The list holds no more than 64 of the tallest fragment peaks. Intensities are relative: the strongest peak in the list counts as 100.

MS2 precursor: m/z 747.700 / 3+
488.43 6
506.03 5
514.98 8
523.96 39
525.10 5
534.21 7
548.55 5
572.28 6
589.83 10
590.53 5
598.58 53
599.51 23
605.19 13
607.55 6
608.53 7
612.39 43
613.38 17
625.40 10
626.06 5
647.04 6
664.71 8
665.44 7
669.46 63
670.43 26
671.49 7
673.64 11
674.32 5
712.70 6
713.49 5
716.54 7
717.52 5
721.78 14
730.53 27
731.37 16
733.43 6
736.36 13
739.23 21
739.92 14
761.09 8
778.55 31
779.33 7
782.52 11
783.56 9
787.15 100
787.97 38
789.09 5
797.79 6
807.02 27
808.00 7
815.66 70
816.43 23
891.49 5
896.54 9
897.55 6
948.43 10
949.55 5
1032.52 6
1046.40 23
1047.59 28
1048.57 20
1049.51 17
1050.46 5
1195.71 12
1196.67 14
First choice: RPSGSSSSDNAPAMNIGPPTAVK
How sure: good, 90%
Runners-up: none
Formula: C92H153N29O34S; Calculated monoisotopic mass: 2240.0855 Da; Intensity explained: 49%; Precursor neutral mass: 2240.078 Da; Residues the ladder does not order: R1-A11, P12-M14, P18-K23
Fragment annotation: 612.39 -> y6; 669.46 -> y7; 782.52 -> y8; 896.54 -> y9; 1195.71 -> y12; 598.58 -> y12 2+; 1046.40 -> b11; 523.96 -> b11 2+; 673.64 -> b14 2+; 730.53 -> b15 2+; 787.15 -> b16 2+; 815.66 -> b17 2+; 613.38 -> y6 13C; 670.43 -> y7 13C; 897.55 -> y9 13C

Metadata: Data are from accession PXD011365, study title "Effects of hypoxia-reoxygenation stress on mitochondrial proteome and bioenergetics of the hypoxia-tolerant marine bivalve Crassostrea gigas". The origin of the sample is Magallana gigas. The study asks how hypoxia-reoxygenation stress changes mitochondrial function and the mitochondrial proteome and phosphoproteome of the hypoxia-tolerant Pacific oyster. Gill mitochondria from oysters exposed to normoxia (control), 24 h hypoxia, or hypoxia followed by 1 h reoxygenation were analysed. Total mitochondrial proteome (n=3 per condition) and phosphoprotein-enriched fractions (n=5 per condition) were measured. Experimental condition: material: gill mitochondria; extract: phosphoprotein-enriched mitochondrial proteins. enzyme=trypsin. Fragment masses are of low resolution, good to about 0.5 m/z.